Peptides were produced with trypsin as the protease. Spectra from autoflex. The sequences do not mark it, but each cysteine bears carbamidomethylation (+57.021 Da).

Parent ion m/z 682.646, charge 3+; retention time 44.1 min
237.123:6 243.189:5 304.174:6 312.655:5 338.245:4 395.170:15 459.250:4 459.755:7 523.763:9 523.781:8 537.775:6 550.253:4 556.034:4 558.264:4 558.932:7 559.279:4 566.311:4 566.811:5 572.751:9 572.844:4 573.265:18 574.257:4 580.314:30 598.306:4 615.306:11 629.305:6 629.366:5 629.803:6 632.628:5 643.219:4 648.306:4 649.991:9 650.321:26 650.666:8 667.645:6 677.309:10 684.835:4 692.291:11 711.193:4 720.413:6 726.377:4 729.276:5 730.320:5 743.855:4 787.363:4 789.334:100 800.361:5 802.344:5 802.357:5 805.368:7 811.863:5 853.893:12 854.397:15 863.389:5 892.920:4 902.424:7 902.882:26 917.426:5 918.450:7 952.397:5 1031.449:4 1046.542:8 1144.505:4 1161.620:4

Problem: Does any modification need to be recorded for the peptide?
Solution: The answer is yes: phosphorylation on S7.

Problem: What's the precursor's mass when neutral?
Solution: The calculation (m/z − 1.00728) × 3 returns 2044.916 Da.

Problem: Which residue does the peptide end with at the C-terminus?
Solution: It is lysine (K).

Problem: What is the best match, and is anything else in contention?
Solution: IKPHLMS[Phospho]QELPEDWDK (prob. 99%)

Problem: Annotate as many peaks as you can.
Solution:
- 789.334: y6
- 580.314: b10-H3PO4(2+)
- 902.882: y14(2+)
- 854.397: y14-H3PO4(2+)+i
- 395.170: y6(2+)
- 853.893: y14-H3PO4(2+)
- 692.291: y5
- 649.991: precursor-H3PO4(3+)
- 572.751: b9(2+)
- 523.781: b9-H3PO4(2+)
- 1046.542: b9-H3PO4
- 805.368: y13-H3PO4(2+)
- 902.424: y7
- 720.413: b6
- 629.803: b10(2+)+i
- 629.305: b10(2+)
- 729.276: y11(2+)
- 459.250: b8-H3PO4(2+)
- 1144.505: b9
- 892.920: b14(2+)
- 1031.449: y8

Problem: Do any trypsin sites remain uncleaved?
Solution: No, none.